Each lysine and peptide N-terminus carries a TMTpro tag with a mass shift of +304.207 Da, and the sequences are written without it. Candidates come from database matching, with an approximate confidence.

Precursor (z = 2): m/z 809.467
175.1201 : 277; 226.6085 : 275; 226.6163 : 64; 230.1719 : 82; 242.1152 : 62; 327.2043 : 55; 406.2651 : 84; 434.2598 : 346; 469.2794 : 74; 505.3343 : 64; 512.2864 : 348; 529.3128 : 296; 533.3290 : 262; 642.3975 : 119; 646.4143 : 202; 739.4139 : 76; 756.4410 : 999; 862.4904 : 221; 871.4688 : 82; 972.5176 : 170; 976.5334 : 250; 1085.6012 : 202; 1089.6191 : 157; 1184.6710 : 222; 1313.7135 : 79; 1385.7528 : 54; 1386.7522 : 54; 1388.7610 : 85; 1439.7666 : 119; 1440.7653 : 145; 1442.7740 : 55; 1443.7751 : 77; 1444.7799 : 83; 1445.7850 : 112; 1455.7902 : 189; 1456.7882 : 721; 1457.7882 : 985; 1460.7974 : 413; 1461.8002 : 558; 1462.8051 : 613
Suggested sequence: EVITDNLPGSIR - 99%
PTMs: only the fixed ones | Elemental formula: C64[13C]7H121N17[15N]2O23 | Calculated mass: 1616.9058 Da | Bonds covered: 8 of 11 | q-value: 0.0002 | From protein: Vesicular inhibitory amino acid transporter (Slc32a1, O35633)
Annotated peaks: 175.1201 [y1+] | 242.1152 [internal PGS] | 406.2651 [a1+] | 434.2598 [b1+] | 505.3343 [a2+] | 512.2864 [y5-NH3+] | 529.3128 [y5+] | 533.3290 [b2+] | 642.3975 [y6+] | 646.4143 [b3+] | 739.4139 [y7-NH3+] | 756.4410 [y7+] | 862.4904 [b5+] | 871.4688 [y8+] | 972.5176 [y9+] | 976.5334 [b6+] | 1085.6012 [y10+] | 1089.6191 [b7+] | 1184.6710 [y11+]

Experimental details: organism=Mus musculus. Sample details: run type: fraction series; material: neocortex; fraction: basic pH fraction 64. Digestion protease: trypsin. Acquisition details: instrument Orbitrap Exploris 480, fragmentation HCD.